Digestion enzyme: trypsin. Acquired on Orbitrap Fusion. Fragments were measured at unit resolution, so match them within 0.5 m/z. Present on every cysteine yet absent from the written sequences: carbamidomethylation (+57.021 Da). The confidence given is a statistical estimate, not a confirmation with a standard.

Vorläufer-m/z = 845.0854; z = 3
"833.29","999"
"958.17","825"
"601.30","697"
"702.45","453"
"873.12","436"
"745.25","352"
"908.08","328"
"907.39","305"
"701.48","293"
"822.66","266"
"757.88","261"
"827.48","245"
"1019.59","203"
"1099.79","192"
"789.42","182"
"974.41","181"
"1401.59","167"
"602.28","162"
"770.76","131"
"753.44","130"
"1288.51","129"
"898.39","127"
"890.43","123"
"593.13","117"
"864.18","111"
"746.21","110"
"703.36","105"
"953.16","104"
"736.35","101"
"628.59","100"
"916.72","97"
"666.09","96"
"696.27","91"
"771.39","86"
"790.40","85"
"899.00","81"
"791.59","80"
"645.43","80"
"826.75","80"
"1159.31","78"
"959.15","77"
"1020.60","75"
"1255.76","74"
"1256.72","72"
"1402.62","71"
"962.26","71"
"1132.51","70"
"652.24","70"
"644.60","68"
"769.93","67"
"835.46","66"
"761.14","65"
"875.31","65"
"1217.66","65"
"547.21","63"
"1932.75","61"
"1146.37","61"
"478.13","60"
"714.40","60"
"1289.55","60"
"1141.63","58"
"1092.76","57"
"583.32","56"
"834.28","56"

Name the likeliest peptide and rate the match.
SEGGFDPNAVATAAILETSTPSVNGK
Reliability: 99%

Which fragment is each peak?
958.17  b20-18(2+)
601.30  y6
702.45  y7
873.12  b18(2+)
745.25  y15(2+)
907.39  b19-18(2+)
701.48  b15(2+)
822.66  b17(2+)
757.88  b16(2+)
1019.59  y10
1099.79  b23-18(2+)
789.42  y8
974.41  b10
1401.59  b15
602.28  y6 13C
1288.51  b14
890.43  y9
593.13  b6
864.18  b18-18(2+)
703.36  y7 13C
736.35  y15-17(2+) or y15-18(2+)
916.72  b19(2+)
771.39  y8-18 or y16-18(2+)
790.40  y8 13C
1159.31  y24(2+)
1020.60  y10 13C
1402.62  b15 13C
1132.51  y11
875.31  b9
1217.66  b13
1932.75  b20
1146.37  b12
478.13  b5
1289.55  b14 13C
583.32  y6-18

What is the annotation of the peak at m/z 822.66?
m/z 822.66 is identified as b17(2+), representing the first 17 residues (SEGGFDPNAVATAAILE), charge 2+.

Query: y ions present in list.
y6, y7, y8, y9, y10, y11, y15 and y24.